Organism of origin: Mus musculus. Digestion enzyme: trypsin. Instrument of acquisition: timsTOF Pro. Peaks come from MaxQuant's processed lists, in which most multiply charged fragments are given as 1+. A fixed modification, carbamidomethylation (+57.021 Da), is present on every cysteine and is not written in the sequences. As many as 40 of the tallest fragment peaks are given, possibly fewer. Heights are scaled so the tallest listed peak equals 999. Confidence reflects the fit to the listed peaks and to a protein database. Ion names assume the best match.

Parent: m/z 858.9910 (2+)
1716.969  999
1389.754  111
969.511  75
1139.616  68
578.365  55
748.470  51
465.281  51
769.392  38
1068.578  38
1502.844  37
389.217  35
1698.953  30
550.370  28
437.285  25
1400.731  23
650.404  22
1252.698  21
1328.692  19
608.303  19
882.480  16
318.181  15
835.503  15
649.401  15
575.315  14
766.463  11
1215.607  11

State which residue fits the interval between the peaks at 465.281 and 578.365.
The gap comes to 113.084. The residue that fits is leucine or isoleucine (L/I), residue mass 113.084.

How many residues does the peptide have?
Residue count: 16.

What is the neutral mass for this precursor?
It is 1715.967 Da, since (m/z − 1.00728) × 2 gives that value.

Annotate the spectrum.
575.315: y5, 769.392: y7, 882.480: y8, 969.511: y9, 1068.578: y10, 1139.616: y11, 1252.698: y12, 1389.754: y13, 1502.844: y14, 465.281: b4, 578.365: b5, 649.401: b6, 748.470: b7, 835.503: b8, 437.285: a4, 550.370: a5, 1716.969: precursor

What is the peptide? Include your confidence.
* TLLHLAVSLGHLESAR (very high)